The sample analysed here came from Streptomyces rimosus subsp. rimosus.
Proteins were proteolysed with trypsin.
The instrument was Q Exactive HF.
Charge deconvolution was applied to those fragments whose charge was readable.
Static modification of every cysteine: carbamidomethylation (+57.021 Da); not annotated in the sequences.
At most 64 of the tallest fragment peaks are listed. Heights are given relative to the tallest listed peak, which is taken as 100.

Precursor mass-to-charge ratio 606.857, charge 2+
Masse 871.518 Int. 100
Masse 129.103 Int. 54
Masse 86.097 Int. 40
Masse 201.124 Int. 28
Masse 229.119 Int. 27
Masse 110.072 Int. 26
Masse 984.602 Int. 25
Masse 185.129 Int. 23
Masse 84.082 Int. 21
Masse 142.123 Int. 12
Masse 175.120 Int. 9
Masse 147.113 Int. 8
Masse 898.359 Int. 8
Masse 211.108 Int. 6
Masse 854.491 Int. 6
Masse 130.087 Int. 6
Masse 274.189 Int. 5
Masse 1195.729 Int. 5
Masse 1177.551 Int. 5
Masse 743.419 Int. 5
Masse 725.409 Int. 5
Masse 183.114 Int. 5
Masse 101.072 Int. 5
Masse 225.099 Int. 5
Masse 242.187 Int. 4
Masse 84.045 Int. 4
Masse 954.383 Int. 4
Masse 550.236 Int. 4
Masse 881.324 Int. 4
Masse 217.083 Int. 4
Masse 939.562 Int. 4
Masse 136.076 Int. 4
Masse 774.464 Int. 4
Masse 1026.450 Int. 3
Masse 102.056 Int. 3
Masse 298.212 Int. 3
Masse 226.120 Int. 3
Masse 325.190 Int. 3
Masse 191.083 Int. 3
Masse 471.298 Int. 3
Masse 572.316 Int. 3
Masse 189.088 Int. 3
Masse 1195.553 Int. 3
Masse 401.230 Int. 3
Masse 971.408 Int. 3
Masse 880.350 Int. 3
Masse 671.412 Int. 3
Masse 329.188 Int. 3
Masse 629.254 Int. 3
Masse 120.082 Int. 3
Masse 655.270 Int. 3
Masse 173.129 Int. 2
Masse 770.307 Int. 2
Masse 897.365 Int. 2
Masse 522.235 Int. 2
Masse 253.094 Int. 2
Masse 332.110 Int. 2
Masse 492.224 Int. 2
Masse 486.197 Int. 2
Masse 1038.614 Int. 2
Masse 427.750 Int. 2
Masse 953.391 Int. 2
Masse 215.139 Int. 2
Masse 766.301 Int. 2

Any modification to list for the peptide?
Modifications to report: none.

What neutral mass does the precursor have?
Subtract 1.00728 from the m/z and multiply the result by 2: 1211.699 Da.

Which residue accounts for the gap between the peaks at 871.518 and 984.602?
Gap of 113.084 observed, consistent with residue mass 113.084 for leucine or isoleucine (L/I).

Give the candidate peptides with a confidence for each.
{"EVLPFRPQVK": "99%"}

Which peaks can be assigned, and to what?
84.045 [Imm-E-H2O], 84.082 [Imm-K-NH3], 86.097 [Imm-L/I], 101.072 [Imm-Q], 102.056 [a1], 120.082 [Imm-F], 129.103 [y1-H2O], 130.087 [y1-NH3], 147.113 [y1], 201.124 [a2], 211.108 [b2-H2O], 226.120 [PQ internal], 229.119 [b2], 325.190 [PQV internal], 401.230 [PFR internal], 427.750 [y7-NH3^2], 471.298 [y4], 725.409 [PFRPQV internal], 774.464 [y6], 854.491 [y7-NH3], 871.518 [y7], 984.602 [y8]

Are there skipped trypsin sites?
Missed cleavages: none.

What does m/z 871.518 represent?
The ion at m/z 871.518 is y7, corresponding to the last 7 residues (PFRPQVK), charge 1+.

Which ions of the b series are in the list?
b2.